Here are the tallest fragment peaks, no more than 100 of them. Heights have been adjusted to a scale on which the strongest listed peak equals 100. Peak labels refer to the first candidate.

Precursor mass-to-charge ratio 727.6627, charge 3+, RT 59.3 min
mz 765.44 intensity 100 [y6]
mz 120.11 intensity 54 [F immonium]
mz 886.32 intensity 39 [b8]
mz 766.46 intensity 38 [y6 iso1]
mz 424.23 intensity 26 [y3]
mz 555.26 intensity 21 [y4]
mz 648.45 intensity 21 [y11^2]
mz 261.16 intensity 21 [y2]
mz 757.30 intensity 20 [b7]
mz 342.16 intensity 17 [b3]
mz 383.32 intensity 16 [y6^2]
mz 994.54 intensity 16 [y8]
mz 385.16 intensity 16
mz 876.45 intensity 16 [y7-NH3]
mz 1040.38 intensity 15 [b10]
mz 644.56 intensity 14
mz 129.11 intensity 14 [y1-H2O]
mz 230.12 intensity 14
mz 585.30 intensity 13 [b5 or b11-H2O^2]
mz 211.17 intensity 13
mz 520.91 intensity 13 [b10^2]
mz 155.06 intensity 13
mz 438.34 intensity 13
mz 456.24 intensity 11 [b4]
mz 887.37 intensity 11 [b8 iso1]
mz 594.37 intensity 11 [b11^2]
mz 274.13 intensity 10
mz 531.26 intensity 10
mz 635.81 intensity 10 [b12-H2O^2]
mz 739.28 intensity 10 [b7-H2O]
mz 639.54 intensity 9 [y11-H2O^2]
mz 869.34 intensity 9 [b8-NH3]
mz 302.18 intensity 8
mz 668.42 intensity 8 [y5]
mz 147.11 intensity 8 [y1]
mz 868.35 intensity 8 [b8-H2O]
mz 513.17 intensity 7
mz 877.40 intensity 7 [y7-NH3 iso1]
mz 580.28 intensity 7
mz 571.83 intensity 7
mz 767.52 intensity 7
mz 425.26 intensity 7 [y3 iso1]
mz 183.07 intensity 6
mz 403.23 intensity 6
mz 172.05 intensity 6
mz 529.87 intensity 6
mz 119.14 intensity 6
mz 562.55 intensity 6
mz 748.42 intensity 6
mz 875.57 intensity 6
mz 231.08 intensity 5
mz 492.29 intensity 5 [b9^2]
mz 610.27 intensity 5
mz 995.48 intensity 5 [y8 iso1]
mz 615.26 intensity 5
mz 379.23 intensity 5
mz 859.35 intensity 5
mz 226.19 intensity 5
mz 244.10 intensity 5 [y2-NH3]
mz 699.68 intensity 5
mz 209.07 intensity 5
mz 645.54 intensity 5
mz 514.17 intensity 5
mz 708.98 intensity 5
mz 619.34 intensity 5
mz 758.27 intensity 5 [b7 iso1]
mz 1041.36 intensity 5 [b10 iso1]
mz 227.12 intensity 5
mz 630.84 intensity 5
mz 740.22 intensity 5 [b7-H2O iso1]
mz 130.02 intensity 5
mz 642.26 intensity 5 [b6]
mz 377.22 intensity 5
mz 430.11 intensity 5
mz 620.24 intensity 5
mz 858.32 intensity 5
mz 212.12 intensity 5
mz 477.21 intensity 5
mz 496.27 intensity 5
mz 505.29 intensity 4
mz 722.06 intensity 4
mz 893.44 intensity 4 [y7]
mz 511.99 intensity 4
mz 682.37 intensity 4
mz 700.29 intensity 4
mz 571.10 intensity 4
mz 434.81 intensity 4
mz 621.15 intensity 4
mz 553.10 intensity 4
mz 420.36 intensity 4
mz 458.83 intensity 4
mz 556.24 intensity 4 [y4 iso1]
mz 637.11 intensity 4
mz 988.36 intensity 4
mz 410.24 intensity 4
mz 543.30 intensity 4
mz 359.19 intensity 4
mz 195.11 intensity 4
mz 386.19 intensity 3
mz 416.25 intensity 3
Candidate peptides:
1. FGHNEGDEPGFTQPLMYNK | 99%
Molecular formula: C97H137N25O31S
Calculated monoisotopic mass: 2179.9633 Da
Matched intensity: 62%
Bond coverage: 15 of 18

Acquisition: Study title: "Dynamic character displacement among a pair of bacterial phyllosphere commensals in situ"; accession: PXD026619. The study covers Rhizobium sp. Leaf68 and Sphingomonas sp. Leaf257. Digest: trypsin. Fragmentation was carried out by HCD, with Orbitrap Fusion as the instrument. Fragment m/z values are accurate only to about 0.5.